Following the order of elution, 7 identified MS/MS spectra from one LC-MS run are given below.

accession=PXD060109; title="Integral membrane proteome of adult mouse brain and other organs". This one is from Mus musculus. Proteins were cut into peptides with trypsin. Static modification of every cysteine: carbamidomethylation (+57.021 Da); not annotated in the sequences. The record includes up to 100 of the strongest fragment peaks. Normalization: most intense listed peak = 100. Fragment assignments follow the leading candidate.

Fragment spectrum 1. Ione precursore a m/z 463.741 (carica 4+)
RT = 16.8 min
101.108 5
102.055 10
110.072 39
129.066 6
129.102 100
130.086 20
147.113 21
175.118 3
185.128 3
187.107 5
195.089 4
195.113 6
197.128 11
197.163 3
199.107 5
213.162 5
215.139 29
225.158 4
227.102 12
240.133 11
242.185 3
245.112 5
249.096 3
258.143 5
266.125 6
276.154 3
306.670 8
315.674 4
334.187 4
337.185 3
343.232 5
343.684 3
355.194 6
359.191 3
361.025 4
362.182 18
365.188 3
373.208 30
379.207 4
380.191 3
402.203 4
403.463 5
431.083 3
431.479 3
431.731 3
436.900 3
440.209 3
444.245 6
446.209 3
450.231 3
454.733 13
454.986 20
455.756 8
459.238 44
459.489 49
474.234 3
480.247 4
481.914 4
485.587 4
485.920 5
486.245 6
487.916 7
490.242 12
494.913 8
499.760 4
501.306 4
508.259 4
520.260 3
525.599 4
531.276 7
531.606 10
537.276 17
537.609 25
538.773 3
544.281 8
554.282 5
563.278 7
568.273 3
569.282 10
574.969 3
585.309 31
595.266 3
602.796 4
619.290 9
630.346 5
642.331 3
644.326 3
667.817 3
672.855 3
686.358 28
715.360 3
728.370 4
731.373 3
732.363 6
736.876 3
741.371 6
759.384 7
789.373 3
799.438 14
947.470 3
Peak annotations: [(101.108, "imm(K)"), (102.055, "a1"), (110.072, "imm(H)"), (129.102, "y1-H2O"), (130.086, "y1-NH3"), (147.113, "y1"), (187.107, "y3++"), (199.107, "int. PE-CO"), (215.139, "a2"), (227.102, "int. PE"), (258.143, "y2-H2O"), (266.125, "int. HQ"), (276.154, "y2"), (306.670, "y5-H2O++"), (315.674, "y5++"), (355.194, "y3-H2O"), (362.182, "b3-H2O"), (365.188, "b9+++"), (373.208, "y3"), (379.207, "int. IHQ"), (380.191, "b3"), (431.479, "y14++++"), (431.731, "y14++++ isotope"), (444.245, "y7++"), (459.238, "precursor-H2O++++"), (459.489, "precursor-NH3++++"), (474.234, "b8-H2O++"), (490.242, "b4-H2O"), (499.760, "y8-H2O++"), (501.306, "y4"), (508.259, "b4"), (537.276, "y13+++"), (537.609, "y13+++ isotope"), (538.773, "b9-NH3++"), (544.281, "y9++"), (569.282, "b14+++"), (574.969, "y14+++"), (602.796, "b10-H2O++"), (619.290, "b5-H2O"), (630.346, "y5"), (667.817, "b11-NH3++"), (672.855, "y11++"), (728.370, "y12-NH3++"), (731.373, "b12-H2O++"), (736.876, "y12++"), (741.371, "y6-H2O"), (759.384, "y6"), (947.470, "b8-H2O")]
Leading candidate: EIHQEKAEKEEKPEK, 0.99
Modified residues: none
Calculated monoisotopic mass: 1850.9374 Da
Intensity explained: 64%
Taxon: Mus musculus

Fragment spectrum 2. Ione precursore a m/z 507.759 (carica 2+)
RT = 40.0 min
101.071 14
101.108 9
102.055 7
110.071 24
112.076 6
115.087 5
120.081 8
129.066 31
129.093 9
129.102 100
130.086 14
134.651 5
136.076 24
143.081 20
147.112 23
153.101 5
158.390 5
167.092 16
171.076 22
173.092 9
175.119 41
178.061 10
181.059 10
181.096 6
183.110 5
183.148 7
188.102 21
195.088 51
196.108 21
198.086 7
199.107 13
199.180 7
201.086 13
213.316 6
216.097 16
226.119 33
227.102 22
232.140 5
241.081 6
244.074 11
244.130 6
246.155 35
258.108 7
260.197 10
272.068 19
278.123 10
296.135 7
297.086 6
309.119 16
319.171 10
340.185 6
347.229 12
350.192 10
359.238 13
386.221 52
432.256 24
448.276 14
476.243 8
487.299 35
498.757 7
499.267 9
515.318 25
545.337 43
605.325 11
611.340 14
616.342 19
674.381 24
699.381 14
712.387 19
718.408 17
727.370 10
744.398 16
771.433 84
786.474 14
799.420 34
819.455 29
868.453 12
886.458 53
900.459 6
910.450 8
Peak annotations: [(101.108, "imm(K)"), (129.102, "y1-H2O"), (130.086, "y1-NH3"), (136.076, "imm(Y)"), (147.112, "y1"), (188.102, "a2"), (198.086, "b2-H2O"), (216.097, "b2"), (260.197, "y2"), (347.229, "y3"), (448.276, "y4"), (498.757, "precursor-H2O++"), (611.340, "y5"), (712.387, "y6"), (799.420, "y7"), (900.459, "y8")]
Leading candidate: NTSTYTSLK, 0.99
Modified residues: none
Calculated monoisotopic mass: 1013.5029 Da
Intensity explained: 23%
Taxon: Mus musculus

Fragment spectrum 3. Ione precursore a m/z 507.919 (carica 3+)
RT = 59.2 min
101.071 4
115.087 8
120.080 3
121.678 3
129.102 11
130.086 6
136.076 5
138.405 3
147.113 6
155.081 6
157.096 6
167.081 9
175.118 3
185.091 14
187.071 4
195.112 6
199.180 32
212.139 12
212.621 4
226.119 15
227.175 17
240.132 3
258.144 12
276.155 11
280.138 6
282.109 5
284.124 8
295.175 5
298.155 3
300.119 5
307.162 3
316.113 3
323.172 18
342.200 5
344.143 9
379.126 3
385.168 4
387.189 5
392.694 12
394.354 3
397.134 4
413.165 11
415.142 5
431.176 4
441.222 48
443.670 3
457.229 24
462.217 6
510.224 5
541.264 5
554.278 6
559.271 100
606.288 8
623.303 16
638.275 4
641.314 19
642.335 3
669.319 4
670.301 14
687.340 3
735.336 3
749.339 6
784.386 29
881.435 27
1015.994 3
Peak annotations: [(101.071, "imm(Q)"), (129.102, "y1-H2O"), (130.086, "y1-NH3"), (147.113, "y1"), (155.081, "int. PG"), (157.096, "int. PS-CO"), (167.081, "int. PS-H2O"), (185.091, "int. PS"), (187.071, "int. GE"), (195.112, "int. PP"), (199.180, "a2"), (226.119, "int. PQ"), (227.175, "b2"), (258.144, "y2-H2O"), (276.155, "y2"), (280.138, "y5++"), (282.109, "int. DPS-H2O"), (284.124, "int. PGE"), (300.119, "int. DPS"), (316.113, "int. GEE"), (323.172, "int. PPQ"), (342.200, "b3"), (344.143, "int. LDD"), (387.189, "y3-H2O"), (392.694, "y7++"), (413.165, "int. PGEE"), (415.142, "int. DDPS"), (441.222, "y8++"), (457.229, "b4"), (462.217, "y4"), (541.264, "y5-H2O"), (554.278, "b5"), (559.271, "y5"), (606.288, "int. PPQPGE"), (623.303, "b6-H2O"), (638.275, "int. PQPGEE"), (641.314, "b6"), (669.319, "y6-H2O"), (670.301, "y6-NH3"), (687.340, "y6"), (784.386, "y7"), (881.435, "y8")]
Leading candidate: ILDDPSPPQPGEEK, 0.99
Modified residues: none
Calculated monoisotopic mass: 1520.7359 Da
Intensity explained: 85%
Taxon: Mus musculus

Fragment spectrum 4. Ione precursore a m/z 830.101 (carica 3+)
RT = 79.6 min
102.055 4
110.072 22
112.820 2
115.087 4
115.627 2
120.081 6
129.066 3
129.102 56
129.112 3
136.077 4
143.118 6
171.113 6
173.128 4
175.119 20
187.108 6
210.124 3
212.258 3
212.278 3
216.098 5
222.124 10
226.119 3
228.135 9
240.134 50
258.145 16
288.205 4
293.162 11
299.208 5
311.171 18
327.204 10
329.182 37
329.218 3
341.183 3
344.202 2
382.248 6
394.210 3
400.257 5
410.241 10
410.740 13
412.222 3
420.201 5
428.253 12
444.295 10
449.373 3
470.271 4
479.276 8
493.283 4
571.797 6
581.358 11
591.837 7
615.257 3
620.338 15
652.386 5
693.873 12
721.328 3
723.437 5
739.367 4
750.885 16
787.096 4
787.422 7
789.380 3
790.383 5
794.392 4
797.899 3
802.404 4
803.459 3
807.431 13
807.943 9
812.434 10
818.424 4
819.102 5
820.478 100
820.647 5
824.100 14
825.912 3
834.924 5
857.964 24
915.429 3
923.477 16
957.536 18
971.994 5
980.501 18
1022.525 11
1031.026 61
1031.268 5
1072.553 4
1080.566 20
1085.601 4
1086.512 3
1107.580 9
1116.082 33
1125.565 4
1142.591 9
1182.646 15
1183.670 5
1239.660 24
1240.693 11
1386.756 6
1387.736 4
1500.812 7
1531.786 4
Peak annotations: [(102.055, "a1"), (110.072, "imm(H)"), (120.081, "imm(F)"), (129.112, "imm(R)"), (143.118, "int. AV-CO"), (171.113, "int. AV"), (175.119, "y1"), (216.098, "int. TN"), (226.119, "int. PQ"), (228.135, "int. LN"), (240.134, "b2-H2O"), (258.145, "b2"), (288.205, "y2"), (299.208, "int. KAV"), (311.171, "b3-H2O"), (329.182, "b3"), (400.257, "a4"), (410.241, "b4-H2O"), (410.740, "y8++"), (420.201, "int. GPQH"), (428.253, "b4"), (444.295, "y4"), (479.276, "y9++"), (581.358, "y5"), (591.837, "y11++"), (620.338, "y12++"), (652.386, "y6"), (693.873, "y13++"), (723.437, "y7"), (750.885, "y14++"), (803.459, "y8-NH3"), (807.431, "y15++"), (820.478, "y8"), (824.100, "precursor-H2O+++"), (825.912, "b15-H2O++"), (834.924, "b15++"), (857.964, "y16++"), (923.477, "y17++"), (957.536, "y9"), (971.994, "y18-NH3++"), (980.501, "y18++"), (1022.525, "y19-NH3++"), (1031.026, "y19++"), (1080.566, "y20++"), (1085.601, "y10"), (1107.580, "y21-NH3++"), (1116.082, "y21++"), (1182.646, "y11"), (1239.660, "y12"), (1386.756, "y13"), (1531.786, "b14")]
Leading candidate: EKAVTNMTLNFGPQHPAAHGVLR, 0.99
Modified residues: none
Calculated monoisotopic mass: 2487.2805 Da
Intensity explained: 72%
Taxon: Mus musculus

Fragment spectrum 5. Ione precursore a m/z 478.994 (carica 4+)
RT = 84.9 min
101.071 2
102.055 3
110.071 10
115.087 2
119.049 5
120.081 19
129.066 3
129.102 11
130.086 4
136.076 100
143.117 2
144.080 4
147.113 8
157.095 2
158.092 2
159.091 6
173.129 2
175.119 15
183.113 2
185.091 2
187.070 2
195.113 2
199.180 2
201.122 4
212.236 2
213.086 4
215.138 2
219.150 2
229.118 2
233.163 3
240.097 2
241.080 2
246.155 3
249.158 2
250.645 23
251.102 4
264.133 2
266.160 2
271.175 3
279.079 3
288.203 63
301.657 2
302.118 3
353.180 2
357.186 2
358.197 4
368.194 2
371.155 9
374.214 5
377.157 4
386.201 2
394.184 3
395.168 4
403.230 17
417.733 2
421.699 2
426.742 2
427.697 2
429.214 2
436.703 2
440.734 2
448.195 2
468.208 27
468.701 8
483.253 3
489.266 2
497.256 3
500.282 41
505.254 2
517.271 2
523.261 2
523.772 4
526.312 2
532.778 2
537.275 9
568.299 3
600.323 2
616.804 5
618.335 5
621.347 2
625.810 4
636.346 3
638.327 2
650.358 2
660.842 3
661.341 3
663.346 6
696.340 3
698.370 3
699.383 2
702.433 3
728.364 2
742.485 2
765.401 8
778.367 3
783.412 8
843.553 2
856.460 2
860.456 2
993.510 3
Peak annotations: [(101.071, "imm(Q)"), (102.055, "a1"), (110.071, "imm(H)"), (120.081, "imm(F)"), (136.076, "imm(Y)"), (157.095, "int. PS-CO"), (158.092, "y1-NH3"), (175.119, "y1"), (185.091, "int. PS"), (187.070, "int. AD"), (195.113, "int. PP"), (201.122, "int. DL-CO"), (213.086, "int. PD"), (229.118, "int. DL"), (240.097, "b2-H2O"), (241.080, "b2-NH3"), (250.645, "y4++"), (266.160, "int. HK"), (271.175, "y2-NH3"), (288.203, "y2"), (353.180, "int. PPSA"), (371.155, "int. PSAD"), (377.157, "b3-H2O"), (386.201, "y3-NH3"), (395.168, "b3"), (403.230, "y3"), (429.214, "int. FPPS"), (440.734, "b7++"), (468.208, "int. PPSAD"), (483.253, "y4-NH3"), (489.266, "b8++"), (500.282, "y4"), (505.254, "b4-H2O"), (523.261, "b4"), (523.772, "b9-H2O++"), (526.312, "int. HKLF"), (532.778, "b9++"), (568.299, "b10++"), (616.804, "b11-H2O++"), (618.335, "b5-H2O"), (625.810, "b11++"), (636.346, "b5"), (663.346, "y5"), (765.401, "b6-H2O"), (778.367, "y6"), (783.412, "b6")]
Leading candidate: EQHKLFPPSADYPDLR, 0.99
Modified residues: none
Calculated monoisotopic mass: 1911.9479 Da
Intensity explained: 73%
Taxon: Mus musculus

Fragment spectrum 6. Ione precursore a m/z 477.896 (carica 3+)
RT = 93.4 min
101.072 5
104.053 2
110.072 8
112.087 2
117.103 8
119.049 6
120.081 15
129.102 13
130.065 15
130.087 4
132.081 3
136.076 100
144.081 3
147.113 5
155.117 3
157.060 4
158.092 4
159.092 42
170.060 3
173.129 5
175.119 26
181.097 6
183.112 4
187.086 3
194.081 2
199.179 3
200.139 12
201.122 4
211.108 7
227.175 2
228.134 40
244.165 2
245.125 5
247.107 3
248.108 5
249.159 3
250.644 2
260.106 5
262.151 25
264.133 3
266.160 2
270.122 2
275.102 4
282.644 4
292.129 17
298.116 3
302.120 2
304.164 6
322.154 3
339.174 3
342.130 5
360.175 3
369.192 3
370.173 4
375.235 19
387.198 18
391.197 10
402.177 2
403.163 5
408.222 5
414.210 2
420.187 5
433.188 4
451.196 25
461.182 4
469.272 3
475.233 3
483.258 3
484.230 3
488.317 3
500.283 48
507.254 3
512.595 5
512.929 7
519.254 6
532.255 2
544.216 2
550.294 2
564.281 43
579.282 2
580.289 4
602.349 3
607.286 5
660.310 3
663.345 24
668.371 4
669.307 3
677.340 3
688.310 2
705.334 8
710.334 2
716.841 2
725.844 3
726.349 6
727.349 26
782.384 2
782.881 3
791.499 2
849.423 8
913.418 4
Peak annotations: [(101.072, "imm(Q)"), (104.053, "imm(M)"), (112.087, "imm(R-NH3)"), (136.076, "imm(Y)"), (158.092, "y1-NH3"), (159.092, "imm(W)"), (175.119, "y1"), (200.139, "a2"), (211.108, "b2-NH3"), (228.134, "b2"), (250.644, "y4-CH4SO++"), (264.133, "int. QY-CO"), (282.644, "y4++"), (292.129, "int. QY"), (304.164, "y2"), (387.198, "y3-CH4SO"), (391.197, "b3"), (420.187, "int. QYQ"), (433.188, "y3-H2O"), (451.196, "y3"), (500.283, "y4-CH4SO"), (519.254, "b4"), (564.281, "y4"), (663.345, "y5-CH4SO"), (677.340, "a5"), (688.310, "b5-NH3"), (705.334, "b5"), (727.349, "y5"), (849.423, "y6-CH4SO"), (913.418, "y6")]
Leading candidate: VQYQWYLM[+15.9949]ER, 0.99
Modified residues: oxidation on M8
Calculated monoisotopic mass: 1430.6653 Da
Intensity explained: 61%
Taxon: Mus musculus

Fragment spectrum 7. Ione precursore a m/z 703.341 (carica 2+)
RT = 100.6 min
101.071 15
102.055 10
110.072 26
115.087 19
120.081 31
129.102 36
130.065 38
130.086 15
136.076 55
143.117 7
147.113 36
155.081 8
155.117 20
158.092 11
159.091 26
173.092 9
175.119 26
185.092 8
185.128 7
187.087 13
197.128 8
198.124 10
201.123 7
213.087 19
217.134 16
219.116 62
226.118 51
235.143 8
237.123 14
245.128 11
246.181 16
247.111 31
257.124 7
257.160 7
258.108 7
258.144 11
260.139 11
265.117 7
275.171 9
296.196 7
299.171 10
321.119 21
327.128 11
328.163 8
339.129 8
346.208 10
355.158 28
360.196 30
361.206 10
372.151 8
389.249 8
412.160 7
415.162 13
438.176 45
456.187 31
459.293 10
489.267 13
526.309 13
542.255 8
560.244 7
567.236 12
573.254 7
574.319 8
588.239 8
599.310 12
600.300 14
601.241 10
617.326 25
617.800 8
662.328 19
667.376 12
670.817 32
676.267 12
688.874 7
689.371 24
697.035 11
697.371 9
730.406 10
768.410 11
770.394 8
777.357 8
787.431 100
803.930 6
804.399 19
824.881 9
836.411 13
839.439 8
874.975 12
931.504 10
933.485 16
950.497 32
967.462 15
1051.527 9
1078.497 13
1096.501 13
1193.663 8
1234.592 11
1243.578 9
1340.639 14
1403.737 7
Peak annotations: [(101.071, "imm(Q)"), (129.102, "y1-H2O"), (130.086, "y1-NH3"), (136.076, "imm(Y)"), (147.113, "y1"), (159.091, "imm(W)"), (246.181, "y2"), (299.171, "int. GIQ"), (361.206, "y3"), (372.151, "int. QQD"), (438.176, "b4-H2O"), (456.187, "b4"), (489.267, "y4"), (599.310, "y5-H2O"), (600.300, "y5-NH3"), (601.241, "b5-H2O"), (617.326, "y5"), (676.267, "b6"), (730.406, "y6"), (787.431, "y7"), (950.497, "y8")]
Leading candidate: [-17.0265]-QGWTYGIQQDVK, 0.99
Modified residues: cyclisation to pyroglutamate on the N-terminus
Calculated monoisotopic mass: 1404.6674 Da
Intensity explained: 33%
Taxon: Mus musculus
Another precursor seems to contribute: M[+15.9949]VLAAAGGVEHQQLLDLAQK (3+), giving b2 247.111, y2 275.171, y3 346.208, b3 360.196, y4 459.293, y5 574.319, y10 1193.663